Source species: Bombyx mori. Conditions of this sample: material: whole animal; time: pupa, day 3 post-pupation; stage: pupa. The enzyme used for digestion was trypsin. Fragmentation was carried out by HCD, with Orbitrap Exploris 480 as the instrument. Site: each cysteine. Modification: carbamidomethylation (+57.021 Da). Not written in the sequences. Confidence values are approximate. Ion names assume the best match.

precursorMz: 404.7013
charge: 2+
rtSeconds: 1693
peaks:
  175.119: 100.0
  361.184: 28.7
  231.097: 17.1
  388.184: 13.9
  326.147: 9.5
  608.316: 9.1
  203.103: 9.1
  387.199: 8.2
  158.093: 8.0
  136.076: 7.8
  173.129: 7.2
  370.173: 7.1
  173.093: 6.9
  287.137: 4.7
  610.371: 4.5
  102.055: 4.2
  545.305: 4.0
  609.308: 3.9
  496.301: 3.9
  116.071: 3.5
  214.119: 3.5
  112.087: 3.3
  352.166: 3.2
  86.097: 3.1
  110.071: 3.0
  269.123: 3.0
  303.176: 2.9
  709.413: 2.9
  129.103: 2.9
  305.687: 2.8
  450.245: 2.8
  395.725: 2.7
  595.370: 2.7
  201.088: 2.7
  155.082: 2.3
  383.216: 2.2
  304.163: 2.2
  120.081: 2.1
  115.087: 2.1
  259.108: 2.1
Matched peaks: y1 +R (175.119), y3 +AG (303.176), y4 +F (450.245), y6 +GT (608.316), b2 +AE (201.088), y1-NH3 (158.093), a2 (173.093), Imm-E (102.055), Imm-R-NH3 (112.087), Imm-F (120.081)
Assignment: AEGTFAGR
P(correct): 0.95
PTMs: none
Calculated monoisotopic mass: 807.3875 Da
Bonds covered: 4 of 7
Protein: Cytochrome c oxidase subunit (101739128, A0A8R2AN01)
Location: 74-81
Order not shown by the fragments: A1-E2, G3-T4, A6-G7